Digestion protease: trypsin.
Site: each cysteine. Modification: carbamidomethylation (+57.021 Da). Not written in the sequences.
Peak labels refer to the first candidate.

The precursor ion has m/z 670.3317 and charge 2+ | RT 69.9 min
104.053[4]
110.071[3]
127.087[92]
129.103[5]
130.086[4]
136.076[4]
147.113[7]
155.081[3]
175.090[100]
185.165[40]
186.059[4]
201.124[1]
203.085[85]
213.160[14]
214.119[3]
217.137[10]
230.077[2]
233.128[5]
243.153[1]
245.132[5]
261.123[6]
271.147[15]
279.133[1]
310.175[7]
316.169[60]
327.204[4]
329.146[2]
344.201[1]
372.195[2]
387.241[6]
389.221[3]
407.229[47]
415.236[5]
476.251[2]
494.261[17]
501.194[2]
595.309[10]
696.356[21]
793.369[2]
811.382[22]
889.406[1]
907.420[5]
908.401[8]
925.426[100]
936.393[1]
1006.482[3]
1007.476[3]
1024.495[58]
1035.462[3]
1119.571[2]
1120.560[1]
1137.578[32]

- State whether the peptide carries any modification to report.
  The answer is no.

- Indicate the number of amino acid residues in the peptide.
  It contains 12 residues.

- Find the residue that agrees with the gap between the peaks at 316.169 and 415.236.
  Gap 99.067: valine (V), residue mass 99.068.

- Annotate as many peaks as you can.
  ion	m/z
y8	925.43
a2	175.09
b2	203.09
b3	316.17
y9	1024.50
y3	407.23
int(LV-CO)	185.17
y10	1137.58
y7	811.38
y6	696.36
y4	494.26
int(LV)	213.16
y5	595.31
int(ML-CO)	217.14
y8-NH3	908.40
y1	147.11
y2	310.18
a4	387.24
int(PY)	261.12
int(PY-CO)	233.13
y1-H2O	129.10
int(ML)	245.13
b4	415.24
y8-H2O	907.42
imm M	104.05
int(LVN)	327.20
imm Y	136.08
y1-NH3	130.09
y3-H2O	389.22
y9-NH3	1007.48
y9-H2O	1006.48
int(VN)	214.12
int(ND)	230.08
y7-H2O	793.37
int(VND)	329.15
y10-H2O	1119.57
y4-H2O	476.25
int(MLV)	344.20
y10-NH3	1120.56

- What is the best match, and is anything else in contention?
  * AMLVNDTTSPYK, probability 99%

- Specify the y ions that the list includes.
  y1, y2, y3, y4, y5, y6, y7, y8, y9 and y10.

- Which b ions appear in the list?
  b2, b3 and b4.

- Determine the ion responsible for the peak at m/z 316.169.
  At m/z 316.169: b3, corresponding to the first 3 residues (AML), charge 1+.

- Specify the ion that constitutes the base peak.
  m/z 925.426 is due to y8, that is, the last 8 residues (NDTTSPYK), charge 1+.